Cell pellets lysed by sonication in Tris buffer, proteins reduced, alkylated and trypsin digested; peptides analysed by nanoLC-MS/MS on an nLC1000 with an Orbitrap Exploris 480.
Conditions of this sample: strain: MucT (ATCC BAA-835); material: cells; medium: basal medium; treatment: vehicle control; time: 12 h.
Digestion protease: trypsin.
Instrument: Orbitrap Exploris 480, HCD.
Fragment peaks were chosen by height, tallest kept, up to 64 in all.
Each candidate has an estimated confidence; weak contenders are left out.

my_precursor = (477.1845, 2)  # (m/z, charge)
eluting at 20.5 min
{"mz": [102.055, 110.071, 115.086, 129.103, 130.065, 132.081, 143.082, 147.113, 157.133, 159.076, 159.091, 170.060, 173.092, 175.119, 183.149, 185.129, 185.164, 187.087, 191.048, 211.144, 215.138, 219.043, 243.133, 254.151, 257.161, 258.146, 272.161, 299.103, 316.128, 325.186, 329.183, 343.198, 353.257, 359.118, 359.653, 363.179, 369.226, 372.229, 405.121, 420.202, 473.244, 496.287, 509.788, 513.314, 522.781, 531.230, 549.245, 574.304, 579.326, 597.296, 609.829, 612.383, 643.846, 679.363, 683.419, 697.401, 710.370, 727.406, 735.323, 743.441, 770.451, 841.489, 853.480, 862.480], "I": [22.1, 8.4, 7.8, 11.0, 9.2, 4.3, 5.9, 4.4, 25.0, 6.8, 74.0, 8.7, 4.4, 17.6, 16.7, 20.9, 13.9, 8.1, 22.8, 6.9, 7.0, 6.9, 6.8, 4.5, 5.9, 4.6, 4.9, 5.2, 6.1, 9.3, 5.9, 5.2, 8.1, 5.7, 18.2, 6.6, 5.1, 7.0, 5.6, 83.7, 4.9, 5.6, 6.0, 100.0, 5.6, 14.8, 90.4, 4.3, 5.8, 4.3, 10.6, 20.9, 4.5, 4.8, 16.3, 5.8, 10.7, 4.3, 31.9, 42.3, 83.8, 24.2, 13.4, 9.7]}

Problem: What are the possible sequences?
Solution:
  DCWEGGMR | 0.99

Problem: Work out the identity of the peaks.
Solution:
mz,ion
549.245,y5
420.202,y4
159.091,Imm-W
735.323,y6
191.048,a2
102.055,Imm-E
359.653,y6-NH3++
175.119,y1
531.230,y5-H2O
219.043,b2
363.179,y3
405.121,b3
Looks chimeric with: LASAVPQLR/2 at m/z 477.79, with b2 185.129, b3 272.161, b4 343.198, y4 513.314, y5 612.383, y6 683.419, y7 770.451, y8 841.489